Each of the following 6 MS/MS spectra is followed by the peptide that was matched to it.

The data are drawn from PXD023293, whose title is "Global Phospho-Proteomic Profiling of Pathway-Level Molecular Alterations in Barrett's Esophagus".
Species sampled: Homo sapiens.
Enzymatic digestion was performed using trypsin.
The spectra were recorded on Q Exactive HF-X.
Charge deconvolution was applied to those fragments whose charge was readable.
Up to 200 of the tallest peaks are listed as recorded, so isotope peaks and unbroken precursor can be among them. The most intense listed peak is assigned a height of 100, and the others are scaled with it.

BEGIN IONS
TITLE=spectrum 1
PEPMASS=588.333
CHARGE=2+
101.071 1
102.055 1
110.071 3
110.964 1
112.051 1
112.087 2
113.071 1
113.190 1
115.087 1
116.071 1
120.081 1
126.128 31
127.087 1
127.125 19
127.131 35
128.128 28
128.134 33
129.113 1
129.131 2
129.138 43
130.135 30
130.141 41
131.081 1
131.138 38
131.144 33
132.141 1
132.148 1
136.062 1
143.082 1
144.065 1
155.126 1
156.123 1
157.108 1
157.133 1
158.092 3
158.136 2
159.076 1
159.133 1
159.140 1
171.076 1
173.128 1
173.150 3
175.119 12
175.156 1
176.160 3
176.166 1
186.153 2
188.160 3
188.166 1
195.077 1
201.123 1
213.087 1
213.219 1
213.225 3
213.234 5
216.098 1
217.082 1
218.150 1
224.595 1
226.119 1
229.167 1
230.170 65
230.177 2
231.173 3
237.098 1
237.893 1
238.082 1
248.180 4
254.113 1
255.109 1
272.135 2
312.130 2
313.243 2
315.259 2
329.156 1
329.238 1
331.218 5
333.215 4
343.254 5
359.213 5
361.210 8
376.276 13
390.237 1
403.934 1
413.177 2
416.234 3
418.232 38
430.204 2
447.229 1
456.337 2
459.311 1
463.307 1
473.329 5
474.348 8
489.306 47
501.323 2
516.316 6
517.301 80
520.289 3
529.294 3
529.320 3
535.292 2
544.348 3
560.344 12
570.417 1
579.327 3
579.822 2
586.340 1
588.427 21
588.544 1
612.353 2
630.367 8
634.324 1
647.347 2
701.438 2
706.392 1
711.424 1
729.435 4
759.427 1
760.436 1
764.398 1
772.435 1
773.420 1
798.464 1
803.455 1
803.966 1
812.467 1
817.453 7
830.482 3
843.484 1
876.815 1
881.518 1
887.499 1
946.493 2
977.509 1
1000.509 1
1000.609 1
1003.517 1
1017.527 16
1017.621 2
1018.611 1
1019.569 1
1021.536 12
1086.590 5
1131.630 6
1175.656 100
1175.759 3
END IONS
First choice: (tmt)-EGITVTGNR (prob. 0.90)
Annotated peaks: Imm-E at 102.055, Imm-R-NH3 at 112.087, reporter ion at 126.128, reporter ion at 127.125, reporter ion at 127.131, reporter ion at 128.128, reporter ion at 128.134, Imm-R at 129.113, reporter ion at 129.131, reporter ion at 129.138, reporter ion at 130.135, reporter ion at 130.141, reporter ion at 131.138, reporter ion at 131.144, reporter ion+i at 132.141, reporter ion+i at 132.148, y1-H2O at 157.108, y1-NH3 at 158.092, y1 at 175.119, tag ion at 230.170, tag ion+i at 231.173, y2-NH3 at 272.135, y3-NH3 at 329.156, a1 at 331.218, b1 at 359.213, b2 at 416.234, y4-NH3 at 430.204, y4 at 447.229, a3 at 501.323, b3 at 529.320, parent-H2O^2 at 579.327, b4-H2O at 612.353, b4 at 630.367, y6 at 647.347, a5 at 701.438, b5-H2O at 711.424, b5 at 729.435, y7 at 760.436, b6-H2O at 812.467, y8 at 817.453, b6 at 830.482, b7 at 887.499, parent at 1175.656

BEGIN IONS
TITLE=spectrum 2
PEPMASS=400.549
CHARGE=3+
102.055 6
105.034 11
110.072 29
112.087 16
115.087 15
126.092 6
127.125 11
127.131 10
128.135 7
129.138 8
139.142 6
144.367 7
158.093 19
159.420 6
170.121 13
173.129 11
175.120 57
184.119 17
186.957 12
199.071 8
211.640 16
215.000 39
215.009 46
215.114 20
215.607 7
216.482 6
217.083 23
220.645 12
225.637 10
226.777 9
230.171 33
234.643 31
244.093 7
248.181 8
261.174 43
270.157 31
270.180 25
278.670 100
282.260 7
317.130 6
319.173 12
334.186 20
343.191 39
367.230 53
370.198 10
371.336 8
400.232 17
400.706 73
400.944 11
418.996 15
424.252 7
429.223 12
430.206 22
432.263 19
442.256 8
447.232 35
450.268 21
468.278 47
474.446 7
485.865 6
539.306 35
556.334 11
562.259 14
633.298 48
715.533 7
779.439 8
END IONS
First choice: (tmt)-HTVADQSGR (prob. 0.99)
Annotated peaks: Imm-H at 110.072, Imm-R-NH3 at 112.087, reporter ion at 127.125, reporter ion at 127.131, reporter ion at 128.135, reporter ion at 129.138, y1-NH3 at 158.093, y1 at 175.120, b1^2 at 184.119, y2-NH3 at 215.114, y4-NH3^2 at 215.607, b2-H2O^2 at 225.637, tag ion at 230.171, b2^2 at 234.643, y3 at 319.173, b1 at 367.230, y4-H2O at 429.223, y4-NH3 at 430.206, y4 at 447.232, b2-H2O at 450.268, b2 at 468.278, y5 at 562.259, y6 at 633.298

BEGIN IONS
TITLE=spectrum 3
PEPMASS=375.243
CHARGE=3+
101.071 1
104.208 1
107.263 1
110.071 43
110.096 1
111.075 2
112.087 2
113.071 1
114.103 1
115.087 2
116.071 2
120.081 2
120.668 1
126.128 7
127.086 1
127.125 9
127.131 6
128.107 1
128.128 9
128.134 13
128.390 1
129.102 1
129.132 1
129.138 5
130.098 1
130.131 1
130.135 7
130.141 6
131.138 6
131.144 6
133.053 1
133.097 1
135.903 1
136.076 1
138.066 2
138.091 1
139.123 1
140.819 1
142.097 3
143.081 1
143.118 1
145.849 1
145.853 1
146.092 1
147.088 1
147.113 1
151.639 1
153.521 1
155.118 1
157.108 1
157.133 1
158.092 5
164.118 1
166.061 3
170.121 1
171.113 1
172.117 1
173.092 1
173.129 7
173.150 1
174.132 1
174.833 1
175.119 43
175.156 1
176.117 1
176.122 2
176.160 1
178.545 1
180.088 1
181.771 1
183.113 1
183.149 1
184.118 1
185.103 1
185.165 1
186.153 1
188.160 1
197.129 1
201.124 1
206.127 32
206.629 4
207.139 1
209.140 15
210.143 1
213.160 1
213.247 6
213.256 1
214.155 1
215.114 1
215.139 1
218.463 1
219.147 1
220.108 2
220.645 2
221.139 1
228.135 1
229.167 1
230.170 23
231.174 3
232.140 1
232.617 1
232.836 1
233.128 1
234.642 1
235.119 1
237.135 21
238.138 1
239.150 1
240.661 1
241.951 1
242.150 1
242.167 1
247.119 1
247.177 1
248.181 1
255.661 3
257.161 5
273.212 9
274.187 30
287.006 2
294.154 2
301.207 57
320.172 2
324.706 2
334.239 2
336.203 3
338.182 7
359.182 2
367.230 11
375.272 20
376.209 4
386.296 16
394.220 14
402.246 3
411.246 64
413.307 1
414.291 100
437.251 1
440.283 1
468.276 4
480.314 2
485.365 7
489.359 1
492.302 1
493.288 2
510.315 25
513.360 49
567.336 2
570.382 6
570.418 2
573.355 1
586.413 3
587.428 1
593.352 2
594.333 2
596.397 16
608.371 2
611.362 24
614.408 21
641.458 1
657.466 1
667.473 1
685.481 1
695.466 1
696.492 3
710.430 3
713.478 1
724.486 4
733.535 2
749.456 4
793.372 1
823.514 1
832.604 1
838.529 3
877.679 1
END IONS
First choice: (tmt)-ALVTVHVR (prob. 0.99)
Annotated peaks: Imm-H at 110.071, Imm-H+i at 111.075, Imm-R-NH3 at 112.087, reporter ion at 126.128, reporter ion at 127.125, reporter ion at 127.131, reporter ion at 128.128, reporter ion at 128.134, reporter ion at 129.132, reporter ion at 129.138, reporter ion at 130.131, reporter ion at 130.135, reporter ion at 130.141, reporter ion at 131.138, reporter ion at 131.144, y1-H2O at 157.108, y1-NH3 at 158.092, VT-CO internal at 173.129, VT-CO internal+i at 174.132, y1 at 175.119, y1+i at 176.122, VT-H2O internal at 183.113, LV-CO internal at 185.165, VT internal at 201.124, y3^2 at 206.127, y3^2+i at 206.629, VH-CO internal at 209.140, VH-CO internal+i at 210.143, LV internal at 213.160, tag ion at 230.170, tag ion+i at 231.174, VH internal at 237.135, VH internal+i at 238.138, y4^2 at 255.661, y2-NH3 at 257.161, a1 at 273.212, y2 at 274.187, b1 at 301.207, TVH-H2O internal at 320.172, VHV internal at 336.203, TVH internal at 338.182, a2 at 386.296, y3-NH3 at 394.220, y3 at 411.246, b2 at 414.291, VTVH internal at 437.251, a3 at 485.365, y4-H2O at 492.302, y4-NH3 at 493.288, y4 at 510.315, b3 at 513.360, a4 at 586.413, y5-H2O at 593.352, y5-NH3 at 594.333, b4-H2O at 596.397, y5 at 611.362, b4 at 614.408, a5 at 685.481, b5-H2O at 695.466, y6 at 710.430, b5 at 713.478, y7 at 823.514

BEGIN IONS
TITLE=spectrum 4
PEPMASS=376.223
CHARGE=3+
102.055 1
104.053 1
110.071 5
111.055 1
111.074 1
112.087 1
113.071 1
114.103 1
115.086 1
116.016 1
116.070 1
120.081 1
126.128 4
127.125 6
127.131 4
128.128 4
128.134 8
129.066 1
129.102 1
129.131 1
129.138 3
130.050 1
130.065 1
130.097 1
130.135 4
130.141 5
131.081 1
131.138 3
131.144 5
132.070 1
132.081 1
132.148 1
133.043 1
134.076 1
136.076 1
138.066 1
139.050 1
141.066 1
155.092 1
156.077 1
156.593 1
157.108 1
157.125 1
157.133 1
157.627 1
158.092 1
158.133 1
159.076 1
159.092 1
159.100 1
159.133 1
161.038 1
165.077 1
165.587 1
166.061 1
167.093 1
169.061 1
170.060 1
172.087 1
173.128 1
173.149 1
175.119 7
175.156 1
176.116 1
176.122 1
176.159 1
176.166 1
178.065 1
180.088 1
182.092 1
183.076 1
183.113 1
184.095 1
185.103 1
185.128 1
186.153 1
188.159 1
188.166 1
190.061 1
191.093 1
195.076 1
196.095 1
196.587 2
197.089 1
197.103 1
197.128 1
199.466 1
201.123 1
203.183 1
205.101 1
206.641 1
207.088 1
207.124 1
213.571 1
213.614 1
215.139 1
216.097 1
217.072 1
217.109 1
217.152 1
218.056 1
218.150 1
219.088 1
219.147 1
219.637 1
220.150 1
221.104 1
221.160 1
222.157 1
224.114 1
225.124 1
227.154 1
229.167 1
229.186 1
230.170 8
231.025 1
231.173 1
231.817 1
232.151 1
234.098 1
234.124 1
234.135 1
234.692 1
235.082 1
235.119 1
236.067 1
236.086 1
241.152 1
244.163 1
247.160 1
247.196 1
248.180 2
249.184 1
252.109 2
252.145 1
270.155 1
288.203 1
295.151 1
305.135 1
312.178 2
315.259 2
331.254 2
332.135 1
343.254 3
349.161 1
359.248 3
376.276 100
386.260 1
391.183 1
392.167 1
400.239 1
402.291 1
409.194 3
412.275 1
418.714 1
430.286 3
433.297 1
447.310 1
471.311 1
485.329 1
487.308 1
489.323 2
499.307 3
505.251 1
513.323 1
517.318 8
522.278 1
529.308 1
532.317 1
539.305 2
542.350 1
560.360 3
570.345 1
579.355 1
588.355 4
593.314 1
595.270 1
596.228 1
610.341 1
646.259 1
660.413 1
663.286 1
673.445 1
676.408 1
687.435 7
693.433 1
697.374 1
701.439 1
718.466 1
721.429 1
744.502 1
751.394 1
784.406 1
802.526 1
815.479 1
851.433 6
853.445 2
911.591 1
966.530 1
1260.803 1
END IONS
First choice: (tmt)-LSSAINHR (prob. 0.99)
Annotated peaks: Imm-H at 110.071, Imm-H+i at 111.074, Imm-R-NH3 at 112.087, reporter ion at 126.128, reporter ion at 127.125, reporter ion at 127.131, reporter ion at 128.128, reporter ion at 128.134, reporter ion at 129.131, reporter ion at 129.138, reporter ion at 130.135, reporter ion at 130.141, SA-CO internal at 131.081, reporter ion at 131.138, reporter ion at 131.144, reporter ion+i at 132.148, SA-H2O internal at 141.066, y2^2 at 156.593, y1-H2O at 157.108, AI-CO internal at 157.133, y1-NH3 at 158.092, SA internal at 159.076, y1 at 175.119, y1+i at 176.122, AI internal at 185.128, y3-NH3^2 at 205.101, y3^2 at 213.614, NH-CO internal at 224.114, tag ion at 230.170, tag ion+i at 231.173, NH internal at 252.109, y4^2 at 270.155, y2-NH3 at 295.151, y2 at 312.178, a1 at 315.259, b1 at 343.254, a2 at 402.291, y3-NH3 at 409.194, b2-H2O at 412.275, b2 at 430.286, a3 at 489.323, b3-H2O at 499.307, b3 at 517.318, y4-NH3 at 522.278, y4 at 539.305, a4 at 560.360, b4-H2O at 570.345, b4 at 588.355, y5-NH3 at 593.314, y5 at 610.341, a5 at 673.445, y6 at 697.374, b5 at 701.439, y7 at 784.406, b6 at 815.479

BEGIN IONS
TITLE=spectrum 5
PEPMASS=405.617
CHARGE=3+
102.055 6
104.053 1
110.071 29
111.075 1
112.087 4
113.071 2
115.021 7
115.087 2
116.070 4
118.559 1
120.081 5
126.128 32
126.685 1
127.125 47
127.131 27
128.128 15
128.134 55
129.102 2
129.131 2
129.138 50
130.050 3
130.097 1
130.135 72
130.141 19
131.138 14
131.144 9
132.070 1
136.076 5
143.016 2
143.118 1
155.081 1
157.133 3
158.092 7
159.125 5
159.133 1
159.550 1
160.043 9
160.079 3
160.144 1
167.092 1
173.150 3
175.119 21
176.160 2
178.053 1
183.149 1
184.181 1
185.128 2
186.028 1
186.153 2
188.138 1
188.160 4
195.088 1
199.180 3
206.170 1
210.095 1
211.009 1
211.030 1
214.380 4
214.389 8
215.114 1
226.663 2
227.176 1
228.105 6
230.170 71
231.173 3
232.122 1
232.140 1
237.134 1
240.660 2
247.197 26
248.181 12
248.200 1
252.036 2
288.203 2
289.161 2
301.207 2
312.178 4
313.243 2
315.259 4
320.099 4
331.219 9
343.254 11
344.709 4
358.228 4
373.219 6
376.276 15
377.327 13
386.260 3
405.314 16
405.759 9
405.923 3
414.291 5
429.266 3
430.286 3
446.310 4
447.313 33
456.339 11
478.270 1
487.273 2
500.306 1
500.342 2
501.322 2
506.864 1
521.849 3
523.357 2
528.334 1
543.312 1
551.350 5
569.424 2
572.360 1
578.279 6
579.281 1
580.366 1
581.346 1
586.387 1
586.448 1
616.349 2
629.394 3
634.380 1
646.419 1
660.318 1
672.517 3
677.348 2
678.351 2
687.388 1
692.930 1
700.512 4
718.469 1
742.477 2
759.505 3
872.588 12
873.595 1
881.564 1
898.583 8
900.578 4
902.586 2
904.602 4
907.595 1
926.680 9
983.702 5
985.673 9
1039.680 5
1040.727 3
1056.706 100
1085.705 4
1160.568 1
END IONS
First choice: (tmt)-LLIK(tmt)GGR (prob. 0.99)
Annotated peaks: Imm-R-NH3 at 112.087, reporter ion at 126.128, reporter ion at 127.125, reporter ion at 127.131, reporter ion at 128.128, reporter ion at 128.134, reporter ion at 129.131, reporter ion at 129.138, reporter ion at 130.135, reporter ion at 130.141, reporter ion at 131.138, reporter ion at 131.144, y1-NH3 at 158.092, y1 at 175.119, y2-NH3 at 215.114, tag ion at 230.170, tag ion+i at 231.173, y2 at 232.140, y3 at 289.161, a1 at 315.259, b1 at 343.254, b2 at 456.339, b3 at 569.424, y4-NH3 at 629.394, y4 at 646.419, y5-NH3 at 742.477, y5 at 759.505, y6 at 872.588, y6+i at 873.595, b4 at 926.680, b5 at 983.702, b6 at 1040.727

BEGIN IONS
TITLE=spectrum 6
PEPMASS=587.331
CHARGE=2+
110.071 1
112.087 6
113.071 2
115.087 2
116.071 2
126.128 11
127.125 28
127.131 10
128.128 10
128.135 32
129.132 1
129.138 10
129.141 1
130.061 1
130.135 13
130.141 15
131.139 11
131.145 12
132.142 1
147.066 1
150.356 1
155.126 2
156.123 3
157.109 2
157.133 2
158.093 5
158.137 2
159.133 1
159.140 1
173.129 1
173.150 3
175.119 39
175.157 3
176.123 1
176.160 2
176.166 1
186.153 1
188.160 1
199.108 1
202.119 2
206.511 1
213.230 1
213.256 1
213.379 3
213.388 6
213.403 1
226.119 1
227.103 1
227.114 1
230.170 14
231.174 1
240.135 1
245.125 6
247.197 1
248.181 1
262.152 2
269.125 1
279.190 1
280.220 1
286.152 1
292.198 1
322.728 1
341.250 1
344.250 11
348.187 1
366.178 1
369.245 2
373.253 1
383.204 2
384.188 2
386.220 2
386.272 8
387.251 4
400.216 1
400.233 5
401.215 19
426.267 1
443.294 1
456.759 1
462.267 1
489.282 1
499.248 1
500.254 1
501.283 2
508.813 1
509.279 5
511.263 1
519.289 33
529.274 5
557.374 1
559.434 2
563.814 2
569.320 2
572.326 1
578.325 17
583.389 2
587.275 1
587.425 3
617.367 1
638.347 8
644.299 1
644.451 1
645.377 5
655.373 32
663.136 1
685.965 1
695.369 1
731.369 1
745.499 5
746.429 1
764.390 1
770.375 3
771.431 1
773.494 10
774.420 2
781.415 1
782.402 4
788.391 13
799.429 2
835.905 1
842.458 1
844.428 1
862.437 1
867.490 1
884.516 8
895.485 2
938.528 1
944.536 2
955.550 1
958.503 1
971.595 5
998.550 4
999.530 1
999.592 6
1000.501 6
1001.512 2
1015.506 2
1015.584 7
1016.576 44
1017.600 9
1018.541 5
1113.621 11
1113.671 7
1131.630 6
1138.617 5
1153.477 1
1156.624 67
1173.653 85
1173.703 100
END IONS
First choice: (tmt)-RGPDGSISR (prob. 0.98)
Annotated peaks: Imm-R-NH3 at 112.087, reporter ion at 126.128, reporter ion at 127.125, reporter ion at 127.131, reporter ion at 128.128, reporter ion at 128.135, reporter ion at 129.132, reporter ion at 129.138, reporter ion at 129.141, reporter ion at 130.135, reporter ion at 130.141, reporter ion at 131.139, reporter ion at 131.145, reporter ion+i at 132.142, y1-H2O at 157.109, y1-NH3 at 158.093, y1 at 175.119, y1+i at 176.123, tag ion at 230.170, tag ion+i at 231.174, y2-NH3 at 245.125, y2 at 262.152, b5-NH3^2 at 348.187, b1 at 386.272, b6^2 at 400.216, b2-NH3 at 426.267, b2 at 443.294, b7^2 at 456.759, y4 at 462.267, y5-H2O at 501.283, y5 at 519.289, parent-H2O^2 at 578.325, b4-NH3 at 638.347, b4 at 655.373, b5-NH3 at 695.369, y7 at 731.369, y8-H2O at 770.375, a6 at 771.431, b6-H2O at 781.415, b6-NH3 at 782.402, y8 at 788.391, b6 at 799.429, b7-NH3 at 895.485, parent at 1173.653